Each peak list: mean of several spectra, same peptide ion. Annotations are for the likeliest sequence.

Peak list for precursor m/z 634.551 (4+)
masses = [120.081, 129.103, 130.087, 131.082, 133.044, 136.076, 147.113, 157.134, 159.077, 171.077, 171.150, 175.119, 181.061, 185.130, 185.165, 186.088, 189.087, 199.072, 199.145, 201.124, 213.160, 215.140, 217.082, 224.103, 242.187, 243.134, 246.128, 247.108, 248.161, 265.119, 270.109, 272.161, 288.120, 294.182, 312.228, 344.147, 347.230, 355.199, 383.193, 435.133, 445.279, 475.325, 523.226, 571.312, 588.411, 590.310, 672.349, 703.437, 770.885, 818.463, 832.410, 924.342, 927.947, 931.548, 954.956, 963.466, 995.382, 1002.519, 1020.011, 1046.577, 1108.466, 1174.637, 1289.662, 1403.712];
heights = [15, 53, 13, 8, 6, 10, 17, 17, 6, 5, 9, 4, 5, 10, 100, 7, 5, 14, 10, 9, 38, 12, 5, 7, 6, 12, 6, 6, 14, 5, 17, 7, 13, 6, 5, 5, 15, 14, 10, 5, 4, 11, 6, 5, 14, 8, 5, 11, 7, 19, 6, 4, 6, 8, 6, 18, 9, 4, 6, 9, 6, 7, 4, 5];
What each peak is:
147.113: y1 +K
445.279: y4 +QGL
129.103: y1-H2O
130.087: y1-NH3
242.187: y2-H2O
435.133: b3-H2O
265.119: a2
120.081: imm(F)
133.044: imm(C(cam))
136.076: imm(Y)
Peptide: EYC(cam)IKPMN(deam)C(cam)PGHVQIFN(deam)QGLK, 0.60

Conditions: Derived from Escherichia coli. The data were collected using HCD fragmentation.